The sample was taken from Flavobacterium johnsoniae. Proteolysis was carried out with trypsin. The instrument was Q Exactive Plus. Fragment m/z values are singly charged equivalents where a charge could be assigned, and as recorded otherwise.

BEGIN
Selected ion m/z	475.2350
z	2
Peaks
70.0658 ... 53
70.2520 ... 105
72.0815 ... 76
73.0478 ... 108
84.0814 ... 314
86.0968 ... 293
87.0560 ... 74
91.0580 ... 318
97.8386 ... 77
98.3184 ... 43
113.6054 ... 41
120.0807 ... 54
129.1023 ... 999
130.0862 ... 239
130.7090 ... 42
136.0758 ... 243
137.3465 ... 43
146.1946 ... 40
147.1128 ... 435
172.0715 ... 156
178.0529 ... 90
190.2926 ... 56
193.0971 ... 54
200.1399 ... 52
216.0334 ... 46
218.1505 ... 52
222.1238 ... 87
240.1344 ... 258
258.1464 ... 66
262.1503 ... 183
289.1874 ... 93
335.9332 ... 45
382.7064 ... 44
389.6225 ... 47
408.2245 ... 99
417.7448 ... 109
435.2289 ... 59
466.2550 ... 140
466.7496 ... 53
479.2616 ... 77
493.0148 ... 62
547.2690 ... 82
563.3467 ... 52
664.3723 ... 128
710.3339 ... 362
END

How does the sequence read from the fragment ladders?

Precursor m/z = 475.2350, charge = 2+, neutral mass = 948.455 Da.

y ladder as read from the C-terminus, with water plus a proton (19.018) as the base:
y1 147.1128: +128.0950 = K
y2 218.1505: +71.0377 = A
y3 289.1874: +71.0369 = A
y5 547.2690: +258.0816 = perhaps E + E
y6 710.3339: +163.0649 = Y
MH+ - last y ion: 239.13 = an unresolved gap

Reading, N- to C-terminus: <gap 239.13>Y<gap 258.0816>AAK (unresolved stretches are given as masses).

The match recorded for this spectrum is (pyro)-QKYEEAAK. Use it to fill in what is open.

239.13 Da is (pyro)-QK, whose residues add up to 239.127.
258.0816 Da is EE, whose residues add up to 258.085.
The peptide's calculated mass is 948.455 Da.

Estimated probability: 99%
Annotated peaks: y1 +K 147.1128 | y2 +A 218.1505 | y3 +A 289.1874 | y5 +EE 547.2690 | y6 +Y 710.3339 | b2 +(pyro)-QK 240.1344 | y1-H2O 129.1023 | y1-NH3 130.0862 | y2-H2O 200.1399 | b2-H2O 222.1238 | immonium K-NH3 84.0814 | immonium Y 136.0758